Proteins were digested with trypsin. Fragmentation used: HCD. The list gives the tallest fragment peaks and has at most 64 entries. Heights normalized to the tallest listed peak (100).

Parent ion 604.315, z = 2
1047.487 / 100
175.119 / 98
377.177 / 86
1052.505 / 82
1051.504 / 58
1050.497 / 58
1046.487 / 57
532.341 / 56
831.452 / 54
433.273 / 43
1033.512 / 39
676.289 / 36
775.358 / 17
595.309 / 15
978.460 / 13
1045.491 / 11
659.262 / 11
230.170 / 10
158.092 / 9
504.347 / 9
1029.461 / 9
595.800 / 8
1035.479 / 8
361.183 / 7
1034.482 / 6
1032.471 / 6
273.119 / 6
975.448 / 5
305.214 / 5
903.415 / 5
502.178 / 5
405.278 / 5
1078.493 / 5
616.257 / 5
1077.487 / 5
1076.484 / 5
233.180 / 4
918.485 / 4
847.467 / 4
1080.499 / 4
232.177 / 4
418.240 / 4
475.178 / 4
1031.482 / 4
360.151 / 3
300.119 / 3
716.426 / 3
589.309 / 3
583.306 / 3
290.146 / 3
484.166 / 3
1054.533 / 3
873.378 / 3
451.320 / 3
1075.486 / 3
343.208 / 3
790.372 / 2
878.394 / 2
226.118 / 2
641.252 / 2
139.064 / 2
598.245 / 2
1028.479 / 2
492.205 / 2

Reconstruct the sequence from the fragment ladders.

Precursor neutral mass is 1206.615 Da (m/z 604.315, charge state 2+).

y series, read from the C-terminus, beginning at water plus a proton (19.018):
y1 175.119: +156.101 = R
y2 290.146: +115.027 = D
y3 377.177: +87.031 = S
y4 492.205: +115.028 = D
y6 676.289: +184.084 = a gap, perhaps P + S
y7 775.358: +99.069 = V
Last y -> MH+ (whole peptide): 432.26 = Q with the terminal +304.21

b series, read from the N-terminus, beginning at a proton (1.007):
b1 433.273: +432.266 = Q with the terminal +304.21
b2 532.341: +99.068 = V
b4 716.426: +184.085 = a gap, perhaps P + S
b5 831.452: +115.026 = D
b6 918.485: +87.033 = S
b7 1033.512: +115.027 = D
From the final b ion to the full peptide (MH+, water subtracted): 156.10 = R

Reading, N- to C-terminus: [+304.2071]-QV(184.085 Da)DSDR (unresolved stretches are given as masses).

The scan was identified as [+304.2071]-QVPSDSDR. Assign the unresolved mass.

184.085 = PS (calculated 184.085)
Calculated mass 1206.617 Da; observed 1206.615 Da.

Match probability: 99%
Annotation: [(175.12, "y1"), (290.15, "y2"), (377.18, "y3"), (492.21, "y4"), (676.29, "y6"), (775.36, "y7"), (433.27, "b1"), (532.34, "b2"), (716.43, "b4"), (831.45, "b5"), (918.49, "b6"), (1033.51, "b7"), (158.09, "y1-NH3"), (273.12, "y2-NH3"), (360.15, "y3-NH3"), (475.18, "y4-NH3"), (659.26, "y6-NH3"), (405.28, "a1"), (504.35, "a2"), (595.31, "precursor-H2O 2+"), (595.80, "precursor-NH3 2+"), (300.12, "internal PSD"), (502.18, "internal PSDSD"), (305.21, "whole tag")]